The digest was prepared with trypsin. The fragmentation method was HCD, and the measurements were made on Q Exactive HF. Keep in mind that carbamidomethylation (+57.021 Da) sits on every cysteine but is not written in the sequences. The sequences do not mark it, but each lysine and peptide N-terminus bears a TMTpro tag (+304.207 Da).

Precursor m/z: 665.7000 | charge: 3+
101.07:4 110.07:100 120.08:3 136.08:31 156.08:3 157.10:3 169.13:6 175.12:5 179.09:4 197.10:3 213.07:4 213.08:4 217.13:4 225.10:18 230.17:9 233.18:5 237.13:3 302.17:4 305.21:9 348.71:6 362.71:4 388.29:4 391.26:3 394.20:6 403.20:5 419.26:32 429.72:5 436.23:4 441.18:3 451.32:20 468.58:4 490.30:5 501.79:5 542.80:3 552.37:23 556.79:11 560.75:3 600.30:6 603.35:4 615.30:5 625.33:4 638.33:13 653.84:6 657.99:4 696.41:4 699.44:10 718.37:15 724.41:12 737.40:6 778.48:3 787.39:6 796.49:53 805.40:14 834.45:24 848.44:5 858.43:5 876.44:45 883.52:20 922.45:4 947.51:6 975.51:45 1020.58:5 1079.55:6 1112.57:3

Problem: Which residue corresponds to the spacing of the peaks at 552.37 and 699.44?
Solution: The two peaks differ by 147.07; this matches phenylalanine (F), residue mass 147.07.

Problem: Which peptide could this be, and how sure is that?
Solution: NPSDSAVHSPFTK - 99%

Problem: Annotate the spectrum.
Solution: 110.07 -> immonium H, 120.08 -> immonium F, 197.10 -> internal-HS-CO, 225.10 -> internal-HS, 237.13 -> internal-VH, 305.21 -> tag ion, 391.26 -> a_1, 419.26 -> b_1, 451.32 -> y_1, 501.79 -> y_6-H2O^2, 552.37 -> y_2, 556.79 -> b_8^2, 600.30 -> b_9^2, 603.35 -> b_3, 699.44 -> y_3, 718.37 -> b_4, 778.48 -> y_4-H2O, 787.39 -> b_5-H2O, 796.49 -> y_4, 805.40 -> b_5, 848.44 -> a_6, 858.43 -> b_6-H2O, 876.44 -> b_6, 883.52 -> y_5, 947.51 -> a_7, 975.51 -> b_7, 1020.58 -> y_6, 1112.57 -> b_8

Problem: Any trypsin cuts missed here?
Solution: Zero.

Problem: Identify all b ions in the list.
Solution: b1, b3, b4, b5, b6, b7, b8 and b9.